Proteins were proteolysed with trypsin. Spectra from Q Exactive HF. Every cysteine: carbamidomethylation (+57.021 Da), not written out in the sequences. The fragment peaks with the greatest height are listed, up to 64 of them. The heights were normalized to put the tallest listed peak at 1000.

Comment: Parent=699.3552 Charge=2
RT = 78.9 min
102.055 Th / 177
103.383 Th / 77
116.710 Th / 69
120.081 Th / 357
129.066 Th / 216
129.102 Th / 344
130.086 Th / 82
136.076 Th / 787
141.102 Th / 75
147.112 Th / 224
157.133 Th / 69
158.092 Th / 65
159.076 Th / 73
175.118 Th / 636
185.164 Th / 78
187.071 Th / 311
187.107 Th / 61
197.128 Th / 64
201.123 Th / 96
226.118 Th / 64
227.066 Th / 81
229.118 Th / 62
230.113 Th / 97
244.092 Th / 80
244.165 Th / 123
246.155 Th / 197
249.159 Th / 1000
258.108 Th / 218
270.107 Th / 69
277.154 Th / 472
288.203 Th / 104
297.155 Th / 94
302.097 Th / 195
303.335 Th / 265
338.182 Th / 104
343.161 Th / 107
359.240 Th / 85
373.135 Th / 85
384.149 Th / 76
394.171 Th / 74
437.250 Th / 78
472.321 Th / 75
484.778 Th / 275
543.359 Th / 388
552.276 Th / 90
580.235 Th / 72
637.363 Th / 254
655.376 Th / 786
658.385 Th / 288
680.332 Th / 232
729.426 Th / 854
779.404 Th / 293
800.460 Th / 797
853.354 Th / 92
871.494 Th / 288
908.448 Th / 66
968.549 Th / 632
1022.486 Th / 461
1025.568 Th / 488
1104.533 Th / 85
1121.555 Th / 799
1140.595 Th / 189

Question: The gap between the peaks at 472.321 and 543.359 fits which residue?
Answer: Gap: 71.038 | Match: alanine (A) | Residue mass: 71.037

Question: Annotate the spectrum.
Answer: {"175.118": "y1", "246.155": "y2", "359.240": "y3", "472.321": "y4", "543.359": "y5", "658.385": "y6", "729.426": "y7", "800.460": "y8", "871.494": "y9", "968.549": "y10", "484.778": "y10++", "1025.568": "y11", "1140.595": "y12", "129.066": "b2", "258.108": "b3", "373.135": "b4", "158.092": "y1-NH3", "580.235": "b7-H2O", "230.113": "a3", "226.118": "internal-GPA", "270.107": "internal-DGP", "297.155": "internal-GPAA", "302.097": "internal-GED", "102.055": "immonium E"}

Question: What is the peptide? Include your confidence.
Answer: AGEDGPAAADALLAR - 0.99

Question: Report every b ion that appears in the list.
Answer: b2, b3 and b4.